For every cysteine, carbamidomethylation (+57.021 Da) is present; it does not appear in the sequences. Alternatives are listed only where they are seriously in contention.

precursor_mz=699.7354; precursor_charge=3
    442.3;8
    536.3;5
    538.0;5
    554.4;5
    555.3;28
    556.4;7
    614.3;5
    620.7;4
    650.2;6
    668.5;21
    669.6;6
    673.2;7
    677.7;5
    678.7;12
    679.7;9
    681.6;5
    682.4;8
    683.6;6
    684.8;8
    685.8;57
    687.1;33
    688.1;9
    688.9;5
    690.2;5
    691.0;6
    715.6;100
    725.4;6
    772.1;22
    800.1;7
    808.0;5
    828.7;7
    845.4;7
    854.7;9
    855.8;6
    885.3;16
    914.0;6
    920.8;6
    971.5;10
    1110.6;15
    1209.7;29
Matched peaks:
715.6 → y12++
772.1 → y13++ +L
828.7 → y14++ +L
885.3 → y15++ +L
442.3 → b4
555.3 → b5 +L
668.5 → b6 +L
725.4 → b7 +G
684.8 → b12++
556.4 → b5 iso1
669.6 → b6 iso1
Candidates:
1) (+43.01)-ADVLLLGPQVRYMLPQLK, speculative, 35%
Observed mass: 2096.184 Da

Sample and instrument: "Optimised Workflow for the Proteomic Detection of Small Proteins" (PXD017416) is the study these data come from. The sample material stems from Bacillus subtilis subsp. subtilis str. 168. The sample: strain: 168 trp+; material: cells; extract: Lys-C digest; method: LTQ Orbitrap Elite, CID. Fragmentation was done with CID. Fragment m/z values are accurate only to about 0.5.